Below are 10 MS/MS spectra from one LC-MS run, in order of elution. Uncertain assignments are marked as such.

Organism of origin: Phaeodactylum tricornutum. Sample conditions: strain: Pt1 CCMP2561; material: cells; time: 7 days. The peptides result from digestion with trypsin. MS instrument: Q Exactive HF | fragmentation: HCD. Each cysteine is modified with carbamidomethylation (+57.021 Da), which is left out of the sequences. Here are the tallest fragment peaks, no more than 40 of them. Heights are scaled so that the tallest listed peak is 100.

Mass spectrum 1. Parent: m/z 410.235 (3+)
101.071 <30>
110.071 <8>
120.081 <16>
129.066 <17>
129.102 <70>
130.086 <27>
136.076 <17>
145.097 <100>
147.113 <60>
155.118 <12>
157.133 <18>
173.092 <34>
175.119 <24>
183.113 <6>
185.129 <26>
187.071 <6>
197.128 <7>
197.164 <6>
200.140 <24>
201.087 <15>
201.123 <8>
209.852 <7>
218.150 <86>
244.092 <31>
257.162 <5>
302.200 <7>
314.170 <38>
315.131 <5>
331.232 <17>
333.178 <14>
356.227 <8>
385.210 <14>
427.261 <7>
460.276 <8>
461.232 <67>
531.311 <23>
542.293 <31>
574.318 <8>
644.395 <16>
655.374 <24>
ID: KQVADLIGADAK
Estimated probability: 99%
Alternatives: none
Formula: C53H93N15O18; Share of listed intensity explained: 55%; Protein's organism: Phaeodactylum tricornutum; Residues whose order the peaks leave open: K1-Q2, G8-A9
Fragment matches: 101.071 Q immonium; 120.081 b2-H2O++; 129.102 y1-H2O; 130.086 y1-NH3; 147.113 y1; 200.140 y2-H2O; 201.123 y2-NH3; 218.150 y2; 244.092 internal-GAD; 257.162 b2; 315.131 internal-GADA; 333.178 y3; 356.227 b3; 427.261 b4; 461.232 y5; 542.293 b5; 574.318 y6; 655.374 b6

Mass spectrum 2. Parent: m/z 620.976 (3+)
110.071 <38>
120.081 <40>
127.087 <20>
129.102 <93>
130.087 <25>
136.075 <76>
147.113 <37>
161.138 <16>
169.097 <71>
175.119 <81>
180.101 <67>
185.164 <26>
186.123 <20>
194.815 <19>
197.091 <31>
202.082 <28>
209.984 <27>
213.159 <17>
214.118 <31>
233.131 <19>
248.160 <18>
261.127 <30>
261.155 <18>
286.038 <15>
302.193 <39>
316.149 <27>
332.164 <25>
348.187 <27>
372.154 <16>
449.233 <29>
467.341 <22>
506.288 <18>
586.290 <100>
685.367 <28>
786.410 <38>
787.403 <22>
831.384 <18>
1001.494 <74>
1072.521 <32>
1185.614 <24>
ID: VNSDLM[Oxidation]LASQTVHTSNK
Estimated probability: 99%
Alternatives: none
Formula: C76H129N23O29S; Share of listed intensity explained: 50%; Protein's organism: Phaeodactylum tricornutum; Residues whose order the peaks leave open: V1-N2, S3-M6, S9-Q10
Fragment matches: 110.071 H immonium; 129.102 y1-H2O; 130.087 y1-NH3; 147.113 y1; 186.123 a2; 197.091 b2-NH3; 214.118 b2; 261.155 y2; 316.149 internal-SDL; 332.164 internal-M[Oxidation]LA; 348.187 y3; 449.233 y4; 586.290 y5; 685.367 y6; 786.410 y7; 1001.494 y9; 1072.521 y10; 1185.614 y11

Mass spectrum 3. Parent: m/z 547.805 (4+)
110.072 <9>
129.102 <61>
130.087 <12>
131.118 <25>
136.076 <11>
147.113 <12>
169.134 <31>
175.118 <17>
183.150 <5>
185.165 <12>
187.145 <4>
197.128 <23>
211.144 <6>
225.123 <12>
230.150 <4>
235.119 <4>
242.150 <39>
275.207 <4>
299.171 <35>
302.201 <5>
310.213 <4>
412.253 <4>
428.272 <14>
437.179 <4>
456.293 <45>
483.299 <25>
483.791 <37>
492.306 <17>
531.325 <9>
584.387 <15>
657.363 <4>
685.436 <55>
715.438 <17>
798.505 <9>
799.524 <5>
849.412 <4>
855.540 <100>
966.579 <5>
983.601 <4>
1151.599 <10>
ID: IPVISNVDAKPHSDPETIKK
Estimated probability: 90%
Alternatives: none
Formula: C97H162N26O31; Share of listed intensity explained: 20%; Residues whose order the peaks leave open: I1-P2, I4-K10, P11-D14, P15-I18
Fragment matches: 110.072 H immonium; 129.102 y1-H2O; 130.087 y1-NH3; 147.113 y1; 183.150 a2; 211.144 b2; 275.207 y2; 310.213 b3; 715.438 y6; 1151.599 y10

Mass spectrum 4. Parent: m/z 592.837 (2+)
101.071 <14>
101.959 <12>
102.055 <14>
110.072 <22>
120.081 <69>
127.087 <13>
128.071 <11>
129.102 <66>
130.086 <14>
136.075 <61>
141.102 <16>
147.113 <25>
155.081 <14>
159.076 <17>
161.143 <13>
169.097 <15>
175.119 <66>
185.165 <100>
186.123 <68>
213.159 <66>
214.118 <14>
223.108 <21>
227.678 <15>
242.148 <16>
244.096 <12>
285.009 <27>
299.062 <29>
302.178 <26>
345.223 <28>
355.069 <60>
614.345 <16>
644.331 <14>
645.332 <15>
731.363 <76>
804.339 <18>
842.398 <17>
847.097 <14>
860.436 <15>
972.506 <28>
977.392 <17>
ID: IVIQSPSDAVR
Estimated probability: 99%
Alternatives: none
Formula: C51H89N15O17; Share of listed intensity explained: 35%; Protein's organism: Phaeodactylum tricornutum; Residues whose order the peaks leave open: I1-V2, I3-Q4, P6-D8, A9-V10
Fragment matches: 101.071 Q immonium; 175.119 y1; 185.165 a2; 213.159 b2; 345.223 y3; 644.331 y6; 731.363 y7; 842.398 y8-NH3; 972.506 y9

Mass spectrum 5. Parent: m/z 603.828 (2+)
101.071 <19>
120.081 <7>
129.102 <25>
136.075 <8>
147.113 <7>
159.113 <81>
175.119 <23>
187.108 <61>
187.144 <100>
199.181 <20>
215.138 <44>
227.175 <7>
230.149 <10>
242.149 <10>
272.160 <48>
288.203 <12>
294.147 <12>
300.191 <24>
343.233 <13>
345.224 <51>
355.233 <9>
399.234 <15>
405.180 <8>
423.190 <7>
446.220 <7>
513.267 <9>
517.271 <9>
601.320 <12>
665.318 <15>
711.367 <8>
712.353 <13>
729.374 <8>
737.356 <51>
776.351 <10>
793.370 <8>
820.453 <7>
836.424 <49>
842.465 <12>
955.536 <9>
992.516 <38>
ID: TLGVVGYGDIGR
Estimated probability: 99%
Alternatives: none
Formula: C53H87N15O17; Share of listed intensity explained: 47%; Protein's organism: Phaeodactylum tricornutum; Residues whose order the peaks leave open: T1-L2, G6-Y7, G8-D9, I10-G11
Fragment matches: 136.075 Y immonium; 175.119 y1; 187.144 a2; 215.138 b2; 272.160 b3; 345.224 y3; 517.271 y5; 737.356 y7; 836.424 y8; 992.516 y10

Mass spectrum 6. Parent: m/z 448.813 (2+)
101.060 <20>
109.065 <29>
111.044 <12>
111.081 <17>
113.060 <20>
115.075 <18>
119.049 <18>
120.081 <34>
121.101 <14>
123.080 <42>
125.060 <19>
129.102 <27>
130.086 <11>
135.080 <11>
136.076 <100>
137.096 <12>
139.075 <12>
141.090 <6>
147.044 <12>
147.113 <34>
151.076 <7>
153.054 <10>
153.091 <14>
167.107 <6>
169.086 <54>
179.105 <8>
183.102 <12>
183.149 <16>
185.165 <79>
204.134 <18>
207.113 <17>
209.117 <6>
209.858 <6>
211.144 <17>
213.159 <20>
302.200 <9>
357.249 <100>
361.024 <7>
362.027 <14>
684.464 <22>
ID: LVLTIPLK
Estimated probability: 80%
Alternatives: none
Fragment matches: 129.102 y1-H2O; 130.086 y1-NH3; 147.113 y1; 185.165 a2; 213.159 b2; 357.249 y3; 684.464 y6

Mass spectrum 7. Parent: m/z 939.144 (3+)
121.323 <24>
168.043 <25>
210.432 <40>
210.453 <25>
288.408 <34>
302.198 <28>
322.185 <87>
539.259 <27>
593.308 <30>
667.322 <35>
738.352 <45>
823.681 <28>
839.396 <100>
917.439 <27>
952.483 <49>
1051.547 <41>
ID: QAQVGEAHLTVLTTEGEVLTAGAGSYGR
Estimated probability: 60%
Alternatives: none
Fragment matches: 322.185 internal-AHL; 539.259 y5; 667.322 y7; 738.352 y8; 839.396 y9; 917.439 b9-NH3; 952.483 y10; 1051.547 y11

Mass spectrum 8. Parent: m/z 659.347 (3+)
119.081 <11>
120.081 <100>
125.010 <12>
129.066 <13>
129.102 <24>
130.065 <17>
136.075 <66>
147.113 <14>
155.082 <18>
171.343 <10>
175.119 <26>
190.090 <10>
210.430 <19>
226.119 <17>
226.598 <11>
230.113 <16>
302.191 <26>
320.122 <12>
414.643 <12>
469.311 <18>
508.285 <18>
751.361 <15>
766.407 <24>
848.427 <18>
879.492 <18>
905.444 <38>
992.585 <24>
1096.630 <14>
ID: TQVVTIPGAGFGPGGEGYLR
Estimated probability: 90%
Alternatives: none
Formula: C89H138N24O27; Share of listed intensity explained: 55%; Protein's organism: Phaeodactylum tricornutum; Residues whose order the peaks leave open: T1-Q2, V3-F11, G14-E16, G17-L19
Fragment matches: 120.081 F immonium; 129.066 internal-GA; 136.075 Y immonium; 155.082 internal-PG; 175.119 y1; 226.119 internal-PGA; 230.113 b2; 508.285 y4; 751.361 y7; 848.427 y8; 905.444 y9

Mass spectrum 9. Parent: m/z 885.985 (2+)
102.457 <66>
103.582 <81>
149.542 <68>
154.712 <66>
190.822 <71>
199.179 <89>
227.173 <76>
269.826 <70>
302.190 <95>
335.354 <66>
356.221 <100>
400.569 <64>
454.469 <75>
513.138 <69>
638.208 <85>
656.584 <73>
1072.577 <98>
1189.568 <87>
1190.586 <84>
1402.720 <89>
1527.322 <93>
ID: LLEIIPDDTPVTAAFR
Estimated probability: 60%
Alternatives: none
Fragment matches: 199.179 a2; 227.173 b2; 356.221 b3; 1189.568 y11

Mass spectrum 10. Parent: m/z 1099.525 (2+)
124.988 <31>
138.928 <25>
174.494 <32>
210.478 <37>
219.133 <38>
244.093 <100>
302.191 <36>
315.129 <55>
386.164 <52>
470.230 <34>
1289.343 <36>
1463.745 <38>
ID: DQAAAASAAADTISTLDAFTSSL
Estimated probability: 60%
Alternatives: none
Fragment matches: 219.133 y2; 244.093 b2; 315.129 b3; 386.164 b4